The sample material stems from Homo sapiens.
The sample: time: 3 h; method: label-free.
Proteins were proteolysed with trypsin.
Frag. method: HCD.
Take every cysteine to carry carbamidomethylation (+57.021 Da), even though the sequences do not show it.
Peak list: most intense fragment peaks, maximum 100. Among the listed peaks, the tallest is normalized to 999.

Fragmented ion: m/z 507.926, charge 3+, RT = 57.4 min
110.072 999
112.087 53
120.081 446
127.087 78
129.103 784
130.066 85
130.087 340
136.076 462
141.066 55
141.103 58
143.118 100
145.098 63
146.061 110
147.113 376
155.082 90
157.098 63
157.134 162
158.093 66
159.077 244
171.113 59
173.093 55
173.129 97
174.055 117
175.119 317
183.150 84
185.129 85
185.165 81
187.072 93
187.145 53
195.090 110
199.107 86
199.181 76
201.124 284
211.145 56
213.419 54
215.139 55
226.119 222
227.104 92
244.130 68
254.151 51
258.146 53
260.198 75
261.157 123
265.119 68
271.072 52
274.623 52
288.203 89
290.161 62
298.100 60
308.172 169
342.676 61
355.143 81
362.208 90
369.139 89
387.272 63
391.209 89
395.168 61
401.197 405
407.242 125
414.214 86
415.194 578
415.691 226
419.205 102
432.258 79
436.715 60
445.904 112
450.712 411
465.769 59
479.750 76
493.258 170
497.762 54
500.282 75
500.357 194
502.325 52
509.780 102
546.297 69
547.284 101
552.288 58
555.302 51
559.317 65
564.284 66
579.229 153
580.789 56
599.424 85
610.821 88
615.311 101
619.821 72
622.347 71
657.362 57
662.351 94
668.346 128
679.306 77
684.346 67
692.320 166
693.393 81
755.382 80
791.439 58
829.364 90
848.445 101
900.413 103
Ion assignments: H immonium 110.072, F immonium 120.081, y1-H2O+ 129.103, y1-NH3+ 130.087, y1+ 147.113, a2+ 155.082, y3-NH3++ 173.093, y2-NH3+ 244.130, a3+ 254.151, y2+ 261.157, b3-NH3+ 265.119, internal AVH 308.172, y3+ 362.208, a4+ 391.209, b4-H2O+ 401.197, y10+++ 414.214, b7++ 415.194, b4+ 419.205, b8++ 450.712, y9++ 552.288, b5+ 579.229, b10++ 580.789, b6+ 692.320, y6+ 693.393, b8+ 900.413
First choice: (pyro)-QAVHCIHAIFTNK - 99%
PTMs: cyclisation to pyroglutamate on the N-terminus | Molecular formula: C68H104N20O18S | Calculated monoisotopic mass: 1520.7558 Da | Explained intensity: 45% | Bond coverage: 9 of 12 | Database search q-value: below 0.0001 | Taxon: Homo sapiens | Measured neutral mass: 1520.756 Da | Residues whose order the peaks leave open: Q1-V3, I9-F10